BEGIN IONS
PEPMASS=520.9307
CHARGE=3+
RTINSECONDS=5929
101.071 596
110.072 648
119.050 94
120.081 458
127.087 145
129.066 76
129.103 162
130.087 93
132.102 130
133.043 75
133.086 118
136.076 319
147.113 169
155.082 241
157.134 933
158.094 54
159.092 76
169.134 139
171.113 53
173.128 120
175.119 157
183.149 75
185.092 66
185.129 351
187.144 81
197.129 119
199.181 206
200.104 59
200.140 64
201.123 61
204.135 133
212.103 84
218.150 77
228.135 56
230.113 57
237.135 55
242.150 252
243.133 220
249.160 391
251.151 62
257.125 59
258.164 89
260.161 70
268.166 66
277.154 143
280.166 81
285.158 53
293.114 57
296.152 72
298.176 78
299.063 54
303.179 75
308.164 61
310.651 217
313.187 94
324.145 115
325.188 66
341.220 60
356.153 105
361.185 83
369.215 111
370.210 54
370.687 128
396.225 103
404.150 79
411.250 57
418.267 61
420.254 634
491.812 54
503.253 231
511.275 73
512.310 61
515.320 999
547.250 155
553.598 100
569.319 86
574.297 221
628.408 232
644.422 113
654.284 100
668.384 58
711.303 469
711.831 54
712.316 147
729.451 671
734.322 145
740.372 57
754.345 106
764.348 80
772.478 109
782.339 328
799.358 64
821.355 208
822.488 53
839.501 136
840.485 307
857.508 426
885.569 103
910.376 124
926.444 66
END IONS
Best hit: VGQALSALSC[Carbamidomethyl]AAEQR
How sure: high
Next best: none found
Calculated mass: 1559.7726 Da; Precursor mass error: -1.5 ppm; Matched intensity: 12%; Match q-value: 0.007; Protein: Microtubule actin crosslinking factor 1 (MACF1, A0A8V0Z4R2); Precursor neutral mass: 1559.770 Da
Identified fragments: y1 (175.119); y2 (303.179); y4 (503.253); y5 (574.297); y6 (734.322); y7 (821.355); b3 (285.158); y1-NH3 (158.094); a2 (129.103); imm. Q (101.071); imm. C(cam) (133.043)

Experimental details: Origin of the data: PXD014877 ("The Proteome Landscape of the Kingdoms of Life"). The protein sample was treated with trypsin for digestion. Spectra were recorded on Q Exactive using HCD fragmentation.